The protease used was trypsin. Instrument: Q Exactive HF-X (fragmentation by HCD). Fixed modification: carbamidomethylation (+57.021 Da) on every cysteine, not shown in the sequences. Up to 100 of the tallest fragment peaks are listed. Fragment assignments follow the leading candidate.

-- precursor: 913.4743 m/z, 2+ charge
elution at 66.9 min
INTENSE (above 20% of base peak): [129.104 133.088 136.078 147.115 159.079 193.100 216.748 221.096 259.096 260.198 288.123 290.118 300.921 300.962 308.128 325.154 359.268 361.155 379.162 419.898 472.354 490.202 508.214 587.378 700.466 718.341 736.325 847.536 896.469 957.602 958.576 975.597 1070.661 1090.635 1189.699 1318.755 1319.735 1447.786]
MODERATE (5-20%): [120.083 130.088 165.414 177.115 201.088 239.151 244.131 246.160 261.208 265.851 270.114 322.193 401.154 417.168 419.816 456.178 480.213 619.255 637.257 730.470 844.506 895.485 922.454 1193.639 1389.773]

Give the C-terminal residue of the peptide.
Lysine [K].

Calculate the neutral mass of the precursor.
In daltons, 1824.934, from (m/z − 1.00728) × 2.

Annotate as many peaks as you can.
y(9)	1090.635
a(2)	193.100
y(10)	1189.699
b(2)	221.096
y(11)	1318.755
b(3)-H2O	290.118
y(2)	260.198
b(4)-H2O	361.155
b(3)	308.128
y(7)	847.536
y(1)	147.115
imm Y	136.078
y(6)	700.466
y(3)	359.268
y(12)	1447.786
y(4)	472.354
y(8)	975.597
y(8)-H2O	957.602
int SA	159.079
y(5)	587.378
b(5)	508.214
y(1)-H2O	129.104
b(7)	736.325
int SAE	288.123
b(4)	379.162
int EE	259.096
y(8)-NH3	958.576
b(5)-H2O	490.202
int SAEE	417.168
int AE	201.088
b(6)	637.257
b(6)-H2O	619.255
imm F	120.083
a(5)	480.213
y(1)-NH3	130.088
int SAE-H2O	270.114

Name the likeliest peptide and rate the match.
GYSAEEVDQFLDLVIK, 99%

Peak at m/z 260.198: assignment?
Identity of m/z 260.198: y(2) - the last 2 residues (IK), charge 1+.

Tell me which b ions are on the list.
b2, b3, b4, b5, b6 and b7.

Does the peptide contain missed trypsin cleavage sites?
There are none.